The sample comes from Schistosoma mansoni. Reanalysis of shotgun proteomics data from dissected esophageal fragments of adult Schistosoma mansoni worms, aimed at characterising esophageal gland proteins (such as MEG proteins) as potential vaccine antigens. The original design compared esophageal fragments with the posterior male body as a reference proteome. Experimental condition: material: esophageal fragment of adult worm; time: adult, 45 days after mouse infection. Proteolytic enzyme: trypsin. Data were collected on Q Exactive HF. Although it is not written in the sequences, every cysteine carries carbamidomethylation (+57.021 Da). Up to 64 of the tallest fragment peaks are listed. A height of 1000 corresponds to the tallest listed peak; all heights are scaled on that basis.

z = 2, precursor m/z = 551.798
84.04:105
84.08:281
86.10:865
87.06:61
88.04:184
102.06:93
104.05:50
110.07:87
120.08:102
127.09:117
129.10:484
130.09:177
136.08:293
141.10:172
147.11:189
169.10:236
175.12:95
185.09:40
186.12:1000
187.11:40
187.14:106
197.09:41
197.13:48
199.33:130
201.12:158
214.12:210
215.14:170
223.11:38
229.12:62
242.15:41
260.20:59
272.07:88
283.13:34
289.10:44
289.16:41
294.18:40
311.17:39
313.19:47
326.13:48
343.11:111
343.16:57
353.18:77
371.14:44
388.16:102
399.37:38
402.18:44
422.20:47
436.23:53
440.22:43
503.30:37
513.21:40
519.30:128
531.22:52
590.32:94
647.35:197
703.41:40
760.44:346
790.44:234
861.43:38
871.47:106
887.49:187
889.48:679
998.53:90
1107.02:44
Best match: NVEIQCVIK - 99%
Formula: C47H83N13O15S
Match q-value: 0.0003
Source protein: Protein CASC3 (A0A5K4F2I5)
Protein positions: 640-648
Order not shown by the fragments: N1-V2, C6-V7
Assignments: 84.04 immonium E-H2O; 84.08 immonium K-NH3; 86.10 immonium L/I; 87.06 a1; 102.06 immonium E; 129.10 y1-H2O; 130.09 y1-NH3; 147.11 y1; 186.12 a2; 197.09 b2-NH3; 201.12 VE-CO internal; 214.12 b2; 229.12 VE internal; 242.15 IQ internal; 260.20 y2; 289.10 QC internal; 326.13 b3-NH3; 343.16 b3; 388.16 QCV internal; 402.18 IQC internal; 519.30 y4; 531.22 EIQC internal; 647.35 y5; 760.44 y6; 871.47 y7-H2O; 889.48 y7